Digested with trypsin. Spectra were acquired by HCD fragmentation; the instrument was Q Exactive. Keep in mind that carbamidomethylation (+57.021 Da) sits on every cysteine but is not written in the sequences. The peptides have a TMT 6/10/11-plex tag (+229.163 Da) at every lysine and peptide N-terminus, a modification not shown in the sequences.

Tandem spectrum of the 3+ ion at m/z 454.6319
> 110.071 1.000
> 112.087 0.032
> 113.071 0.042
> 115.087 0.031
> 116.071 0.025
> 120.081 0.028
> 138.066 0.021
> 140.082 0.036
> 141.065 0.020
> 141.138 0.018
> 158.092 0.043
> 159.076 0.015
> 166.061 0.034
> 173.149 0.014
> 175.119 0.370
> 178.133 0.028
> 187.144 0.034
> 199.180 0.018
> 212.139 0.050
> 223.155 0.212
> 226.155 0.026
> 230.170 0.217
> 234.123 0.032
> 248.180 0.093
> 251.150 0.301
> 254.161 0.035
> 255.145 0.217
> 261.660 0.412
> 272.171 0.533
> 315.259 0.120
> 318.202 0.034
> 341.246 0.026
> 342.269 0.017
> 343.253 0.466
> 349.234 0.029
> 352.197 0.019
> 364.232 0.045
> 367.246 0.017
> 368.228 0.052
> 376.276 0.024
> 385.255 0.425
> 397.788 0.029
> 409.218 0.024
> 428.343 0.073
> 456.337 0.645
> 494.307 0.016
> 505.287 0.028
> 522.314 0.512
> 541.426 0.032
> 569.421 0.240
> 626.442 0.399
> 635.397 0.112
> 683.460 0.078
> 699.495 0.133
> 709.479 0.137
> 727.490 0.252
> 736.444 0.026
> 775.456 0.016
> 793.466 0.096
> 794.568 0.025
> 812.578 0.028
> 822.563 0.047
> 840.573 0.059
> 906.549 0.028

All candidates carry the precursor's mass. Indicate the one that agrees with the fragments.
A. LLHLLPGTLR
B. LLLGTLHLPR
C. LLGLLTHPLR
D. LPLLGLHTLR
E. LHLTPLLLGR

LLLGTLHLPR, candidate B. In terms of matched b and y ions, the counts are 6 for A, 16 for B, 10 for C, 2 for D and 3 for E.

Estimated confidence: 99%
Peaks accounted for:
y1: 175.119
y2: 272.171
y3: 385.255
y4: 522.314
y4++: 261.660
y5: 635.397
y5++: 318.202
y6: 736.444
y7: 793.466
y8: 906.549
b1: 343.253
b2: 456.337
b3: 569.421
b4: 626.442
b5: 727.490
b6: 840.573
y1-NH3: 158.092
y2-H2O: 254.161
y2-NH3: 255.145
y3-H2O: 367.246
y3-NH3: 368.228
y4-NH3: 505.287
y7-H2O: 775.456
b5-H2O: 709.479
b6-H2O: 822.563
a1: 315.259
a2: 428.343
a3: 541.426
a5: 699.495
a6: 812.578
int GT-H2O: 141.065
int GT: 159.076
int LH-CO: 223.155
int LH: 251.150
int TLH: 352.197
int LHL: 364.232
int GTLH: 409.218
immonium H: 110.071
immonium R-NH3: 112.087
whole tag: 230.170